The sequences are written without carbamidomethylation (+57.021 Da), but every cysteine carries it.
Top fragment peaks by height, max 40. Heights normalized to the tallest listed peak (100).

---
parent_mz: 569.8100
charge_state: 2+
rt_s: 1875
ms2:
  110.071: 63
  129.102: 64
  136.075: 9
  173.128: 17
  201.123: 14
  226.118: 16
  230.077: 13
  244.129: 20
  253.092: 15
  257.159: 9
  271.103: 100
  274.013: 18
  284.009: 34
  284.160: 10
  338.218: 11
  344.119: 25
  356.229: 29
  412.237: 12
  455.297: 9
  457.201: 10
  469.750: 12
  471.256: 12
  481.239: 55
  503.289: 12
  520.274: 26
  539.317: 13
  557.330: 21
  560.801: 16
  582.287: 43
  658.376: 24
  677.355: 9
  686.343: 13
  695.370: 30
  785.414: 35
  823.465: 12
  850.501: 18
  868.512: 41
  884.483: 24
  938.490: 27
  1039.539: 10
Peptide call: VTDKLTPIHD - firm
Modified residues: none
Calculated monoisotopic mass: 1137.6030 Da
Error: +2.2 ppm
Matched intensity: 64%
Protein: Proteasome subunit beta type-6 (PSMB6, P28072)
Organism: Homo sapiens
Order not fixed by the main ion series: P7-I8
Matched peaks: immonium H at 110.071, a2+ at 173.128, b2+ at 201.123, internal DK at 244.129, y2-H2O+ at 253.092, y2+ at 271.103, y7++ at 412.237, y8++ at 469.750, y4+ at 481.239, b9++ at 503.289, y9++ at 520.274, b5-H2O+ at 539.317, b5+ at 557.330, precursor-H2O++ at 560.801, y5+ at 582.287, b6+ at 658.376, y6-H2O+ at 677.355, y6+ at 695.370, y7+ at 823.465, b8-H2O+ at 850.501, b8+ at 868.512, y8+ at 938.490, y9+ at 1039.539

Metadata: Taxon: Homo sapiens. Fragmented using HCD.